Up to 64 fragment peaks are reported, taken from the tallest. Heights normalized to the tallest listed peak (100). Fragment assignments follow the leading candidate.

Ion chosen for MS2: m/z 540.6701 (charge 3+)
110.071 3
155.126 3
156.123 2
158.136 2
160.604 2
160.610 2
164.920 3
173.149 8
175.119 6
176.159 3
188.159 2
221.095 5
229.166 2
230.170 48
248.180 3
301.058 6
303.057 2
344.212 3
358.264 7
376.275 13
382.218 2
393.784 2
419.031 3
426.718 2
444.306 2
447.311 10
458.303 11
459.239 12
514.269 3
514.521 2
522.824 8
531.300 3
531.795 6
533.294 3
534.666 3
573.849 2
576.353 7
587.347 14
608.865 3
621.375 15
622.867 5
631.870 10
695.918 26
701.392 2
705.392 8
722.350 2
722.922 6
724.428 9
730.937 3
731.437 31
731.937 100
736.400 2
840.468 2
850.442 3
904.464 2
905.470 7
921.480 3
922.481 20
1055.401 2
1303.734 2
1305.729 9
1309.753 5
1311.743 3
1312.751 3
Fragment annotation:
whole tag 230.17
b1 358.26
y1 376.28
b3 2+ 393.78
y2 447.31
b4 2+ 458.30
b5 2+ 522.82
parent-H2O 3+ 534.67
y3 576.35
b6 2+ 587.35
b7 2+ 622.87
y7 2+ 631.87
y4 705.39
y6 905.47
Candidate: [TMT6plex]-KK[TMT6plex]AEEEAK[TMT6plex]
Estimated probability: 85%
Alternatives: K[TMT6plex]K[TMT6plex]AEEEAK[TMT6plex] (prob. 10%)
The fragments leave the site open.
PTMs: a TMT 6/10/11-plex tag on the N-terminus, a TMT 6/10/11-plex tag on K2 and a TMT 6/10/11-plex tag on K8
Molecular formula: C63[13C]12H129N14[15N]3O21
Observed mass: 1618.988 Da

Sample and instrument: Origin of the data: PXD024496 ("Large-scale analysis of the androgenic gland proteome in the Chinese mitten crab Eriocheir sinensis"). The biological material was derived from Eriocheir sinensis. Experimental condition: material: androgenic gland. Protein digestion was performed with trypsin. The measurements used Q Exactive HF as the mass spectrometer and HCD for fragmentation.